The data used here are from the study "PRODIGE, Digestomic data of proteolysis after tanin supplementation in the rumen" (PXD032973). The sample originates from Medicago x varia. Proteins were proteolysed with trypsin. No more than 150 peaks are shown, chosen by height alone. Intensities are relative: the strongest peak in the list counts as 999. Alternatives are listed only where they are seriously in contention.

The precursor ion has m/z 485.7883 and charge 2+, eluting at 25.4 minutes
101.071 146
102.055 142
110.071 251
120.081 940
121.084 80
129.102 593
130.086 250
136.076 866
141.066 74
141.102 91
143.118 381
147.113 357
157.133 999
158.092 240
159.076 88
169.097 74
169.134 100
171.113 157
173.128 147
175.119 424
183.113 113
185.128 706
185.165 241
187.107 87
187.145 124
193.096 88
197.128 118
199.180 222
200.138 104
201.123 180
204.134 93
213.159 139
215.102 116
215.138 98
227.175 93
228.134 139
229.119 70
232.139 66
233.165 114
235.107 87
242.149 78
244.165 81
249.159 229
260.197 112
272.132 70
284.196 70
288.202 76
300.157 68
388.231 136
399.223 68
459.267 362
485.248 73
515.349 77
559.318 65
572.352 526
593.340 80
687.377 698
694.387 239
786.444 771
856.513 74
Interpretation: [+57.0215]-IIDLIGNR
P(correct): 85%
Not ruled out: anything else (15%)
Mods: carbamidomethylation on the N-terminus; Molecular formula: C42H75N13O13; Theoretical neutral mass: 969.5607 Da; Intensity explained: 22%; Bond coverage: 5 of 7; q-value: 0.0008; Neutral mass: 969.562 Da; Residues the ladder does not order: I5-N7
Fragment matches: y6 (687.377), y5 (572.352), y1 (175.119), a1 (143.118), y4 (459.267), y1-NH3 (158.092), b1 (171.113), b2 (284.196), y2-NH3 (272.132), b3 (399.223)